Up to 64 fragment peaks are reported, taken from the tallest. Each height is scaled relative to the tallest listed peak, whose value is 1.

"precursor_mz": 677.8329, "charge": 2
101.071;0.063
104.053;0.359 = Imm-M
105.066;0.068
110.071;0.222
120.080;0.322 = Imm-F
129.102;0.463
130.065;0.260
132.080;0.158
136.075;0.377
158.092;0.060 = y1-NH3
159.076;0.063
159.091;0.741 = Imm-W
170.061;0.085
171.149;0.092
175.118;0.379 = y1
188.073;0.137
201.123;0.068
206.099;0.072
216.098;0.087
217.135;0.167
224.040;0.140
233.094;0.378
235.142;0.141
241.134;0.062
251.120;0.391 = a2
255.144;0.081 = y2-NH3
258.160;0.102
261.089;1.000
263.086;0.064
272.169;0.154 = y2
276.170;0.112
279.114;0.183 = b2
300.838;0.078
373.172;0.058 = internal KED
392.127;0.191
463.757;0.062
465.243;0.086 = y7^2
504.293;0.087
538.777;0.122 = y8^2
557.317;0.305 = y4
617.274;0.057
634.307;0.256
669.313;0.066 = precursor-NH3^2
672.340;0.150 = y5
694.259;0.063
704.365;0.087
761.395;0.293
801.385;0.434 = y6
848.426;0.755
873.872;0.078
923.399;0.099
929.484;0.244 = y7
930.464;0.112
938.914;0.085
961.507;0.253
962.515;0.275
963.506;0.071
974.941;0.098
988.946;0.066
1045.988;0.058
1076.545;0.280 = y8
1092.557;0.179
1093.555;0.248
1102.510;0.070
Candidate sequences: {"MFFKEDWVPR": 0.99}
PTMs: none; Formula: C65H91N15O15S; Calculated mass: 1353.6540 Da; Precursor error: -2.0 ppm; Share of listed intensity explained: 36%; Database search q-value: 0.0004; Observed mass: 1353.651 Da; Stretches of unproven order: M1-F2, W7-V8

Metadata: Cleavage enzyme: trypsin. Acquisition was done on Q Exactive HF.